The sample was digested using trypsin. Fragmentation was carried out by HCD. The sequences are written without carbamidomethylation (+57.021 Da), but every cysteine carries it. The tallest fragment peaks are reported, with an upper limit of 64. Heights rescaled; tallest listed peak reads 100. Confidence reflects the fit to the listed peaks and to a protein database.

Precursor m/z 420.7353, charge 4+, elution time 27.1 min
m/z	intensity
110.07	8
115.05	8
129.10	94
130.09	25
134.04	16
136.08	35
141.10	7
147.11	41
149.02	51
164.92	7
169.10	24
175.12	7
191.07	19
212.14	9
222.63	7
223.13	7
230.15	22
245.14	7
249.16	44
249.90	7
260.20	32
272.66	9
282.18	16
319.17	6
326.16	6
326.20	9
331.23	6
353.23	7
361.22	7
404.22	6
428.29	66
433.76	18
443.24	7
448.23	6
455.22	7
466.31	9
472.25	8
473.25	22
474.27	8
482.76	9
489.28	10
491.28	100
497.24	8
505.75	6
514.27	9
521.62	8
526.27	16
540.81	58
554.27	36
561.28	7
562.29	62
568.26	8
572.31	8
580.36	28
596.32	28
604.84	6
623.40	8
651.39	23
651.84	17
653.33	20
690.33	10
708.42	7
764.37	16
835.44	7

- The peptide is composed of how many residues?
  Residues: 16.

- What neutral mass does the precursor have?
  Result 1678.912 Da; calc: (m/z − 1.00728) × 4.

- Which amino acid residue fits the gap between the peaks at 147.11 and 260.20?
  It works out to 113.09, which fits leucine or isoleucine (L/I) (residue mass 113.08).

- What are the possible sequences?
  TKGGQQVDRGPQPALK - confident, 99%

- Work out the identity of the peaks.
  129.10: y(1)-18
130.09: y(1)-17
147.11: y(1)
212.14: b(2)-18
230.15: b(2)
260.20: y(2)
282.18: PAL internal
331.23: y(3)
428.29: y(4)
433.76: y(8)(2+)
455.22: b(5)-17
472.25: b(5)
482.76: y(9)-17(2+)
491.28: y(9)(2+)
505.75: b(10)-17(2+)
514.27: b(10)(2+)
540.81: y(10)(2+)
596.32: y(11)-17(2+)
604.84: y(11)(2+)

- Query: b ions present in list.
  b2, b5 and b10.